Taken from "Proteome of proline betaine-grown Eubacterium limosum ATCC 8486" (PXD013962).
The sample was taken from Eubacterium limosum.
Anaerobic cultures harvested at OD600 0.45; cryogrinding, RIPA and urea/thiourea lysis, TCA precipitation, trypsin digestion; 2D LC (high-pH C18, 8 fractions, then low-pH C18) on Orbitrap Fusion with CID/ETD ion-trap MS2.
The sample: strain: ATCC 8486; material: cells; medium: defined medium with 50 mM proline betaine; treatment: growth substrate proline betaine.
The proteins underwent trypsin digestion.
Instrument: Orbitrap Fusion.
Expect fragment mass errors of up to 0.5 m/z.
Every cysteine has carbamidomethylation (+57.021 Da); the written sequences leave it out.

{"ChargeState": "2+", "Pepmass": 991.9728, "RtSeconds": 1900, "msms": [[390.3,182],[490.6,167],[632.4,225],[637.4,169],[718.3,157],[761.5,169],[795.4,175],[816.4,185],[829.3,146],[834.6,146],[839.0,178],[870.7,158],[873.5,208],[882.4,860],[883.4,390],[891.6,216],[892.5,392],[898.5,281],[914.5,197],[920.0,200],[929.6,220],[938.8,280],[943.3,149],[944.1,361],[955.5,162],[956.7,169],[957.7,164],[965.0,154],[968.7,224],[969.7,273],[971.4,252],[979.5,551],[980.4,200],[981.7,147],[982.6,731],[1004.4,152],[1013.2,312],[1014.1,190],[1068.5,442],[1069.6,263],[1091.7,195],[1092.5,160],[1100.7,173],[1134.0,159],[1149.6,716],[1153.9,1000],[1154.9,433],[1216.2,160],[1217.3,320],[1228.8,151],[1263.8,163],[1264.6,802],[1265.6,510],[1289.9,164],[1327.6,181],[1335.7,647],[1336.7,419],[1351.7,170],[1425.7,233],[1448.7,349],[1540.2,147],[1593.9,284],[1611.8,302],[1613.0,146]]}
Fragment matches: 390.3: y3 +NEK | 632.4: y5 +EI | 761.5: y6 +E | 892.5: y7 +M | 979.5: y8 +S | 1092.5: y9 +L | 1149.6: y10 +G | 1335.7: y12 +GE | 1448.7: y13 +L | 1611.8: y14 +Y | 870.7: y15^2 +Q | 891.6: b9 | 1004.4: b10 +L | 1091.7: b11 +S | 1351.7: b13 +ME | 1593.9: b15 +EI | 816.4: b8-H2O | 873.5: b9-H2O | 982.6: precursor-H2O^2 | 980.4: y8 13C | 1336.7: y12 13C | 1613.0: y14 13C
Peptide: SVGQYLGEGLSMEEINEK - 0.99
Modifications: none; Monoisotopic mass: 1981.9303 Da; Explained intensity: 37%; Bonds covered: 11 of 17; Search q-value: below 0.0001; Measured neutral mass: 1981.931 Da